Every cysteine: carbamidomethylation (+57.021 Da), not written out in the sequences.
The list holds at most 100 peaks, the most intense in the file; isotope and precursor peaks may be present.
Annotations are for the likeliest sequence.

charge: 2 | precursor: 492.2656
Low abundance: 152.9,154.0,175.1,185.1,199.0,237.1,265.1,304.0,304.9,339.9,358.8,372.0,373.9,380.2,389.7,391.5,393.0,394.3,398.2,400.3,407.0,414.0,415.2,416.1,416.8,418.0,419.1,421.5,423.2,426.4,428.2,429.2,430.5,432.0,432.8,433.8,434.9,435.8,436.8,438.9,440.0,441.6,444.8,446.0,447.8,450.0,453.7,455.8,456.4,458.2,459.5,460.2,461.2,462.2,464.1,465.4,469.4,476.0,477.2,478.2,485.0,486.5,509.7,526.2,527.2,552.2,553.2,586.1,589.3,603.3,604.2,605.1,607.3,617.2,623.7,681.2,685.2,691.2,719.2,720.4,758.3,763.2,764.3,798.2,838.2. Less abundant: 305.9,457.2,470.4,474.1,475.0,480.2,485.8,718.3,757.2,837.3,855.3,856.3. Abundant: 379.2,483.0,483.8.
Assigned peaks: [(483.0, "p-H2O++"), (855.3, "y7"), (837.3, "b7"), (856.3, "y7 isotope"), (798.2, "y6"), (685.2, "y5"), (586.1, "y4"), (398.2, "b4"), (423.2, "y3"), (691.2, "b6-NH3")]
Proposed peptide: KGIVM(diox)FEK
Assignment confidence: 90%
Other contenders: none
Mods: dioxidation on M5 | Elemental formula: C44H74N10O13S | Calculated monoisotopic mass: 982.5158 Da | Mass error: +0.9 ppm | Matched intensity: 20% | Bond coverage: 6 of 7 | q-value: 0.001 | Protein match: Iron-sulfur cluster carrier protein (mrp, P0AF08) | Protein positions: 259-266 | Protein's organism: Escherichia coli | Precursor neutral mass: 982.517 Da

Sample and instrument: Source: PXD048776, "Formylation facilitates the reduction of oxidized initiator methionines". Source organism: Escherichia coli. The study asks how formylation or acetylation of initiator methionines affects their oxidation and their enzymatic reduction by methionine sulfoxide reductases. These two runs appear to be in vitro assays of a formylated MobB N-terminal substrate reduced by MsrA or by MsrB. Sample details: method: C18 nanoLC, Orbitrap Fusion Lumos, positive mode, DDA CID. Digestion was done with trypsin. MS/MS fragmentation: CID. Fragment m/z values are accurate only to about 0.5.